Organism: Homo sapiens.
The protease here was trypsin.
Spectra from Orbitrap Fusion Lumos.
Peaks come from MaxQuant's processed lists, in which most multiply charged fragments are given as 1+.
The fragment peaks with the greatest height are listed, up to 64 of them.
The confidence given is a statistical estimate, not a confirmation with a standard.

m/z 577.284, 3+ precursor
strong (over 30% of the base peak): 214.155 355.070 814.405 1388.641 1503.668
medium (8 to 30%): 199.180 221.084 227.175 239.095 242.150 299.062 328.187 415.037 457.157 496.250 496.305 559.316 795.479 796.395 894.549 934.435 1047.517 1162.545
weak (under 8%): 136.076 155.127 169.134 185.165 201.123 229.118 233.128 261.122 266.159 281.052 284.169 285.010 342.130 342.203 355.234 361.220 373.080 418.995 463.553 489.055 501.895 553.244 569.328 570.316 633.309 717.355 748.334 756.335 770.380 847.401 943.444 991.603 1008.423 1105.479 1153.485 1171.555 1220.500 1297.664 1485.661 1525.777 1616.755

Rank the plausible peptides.
LLDPEDISVDHPDEK[Label:13C(6)15N(2)]
Confidence in the match: 99%

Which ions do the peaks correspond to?
155.13 is y(1); 199.18 is a(2); 227.18 is b(2); 266.16 is y(2)-H2O; 284.17 is y(2); 342.13 is int(DPE); 342.20 is b(3); 457.16 is int(DPED); 463.55 is y(12)+++; 496.25 is y(4); 501.90 is y(13)+++; 633.31 is y(5); 748.33 is y(6); 847.40 is y(7); 934.44 is y(8); 1047.52 is y(9); 1162.55 is y(10); 1388.64 is y(12); 1485.66 is y(13)-H2O; 1503.67 is y(13); 1616.76 is y(14)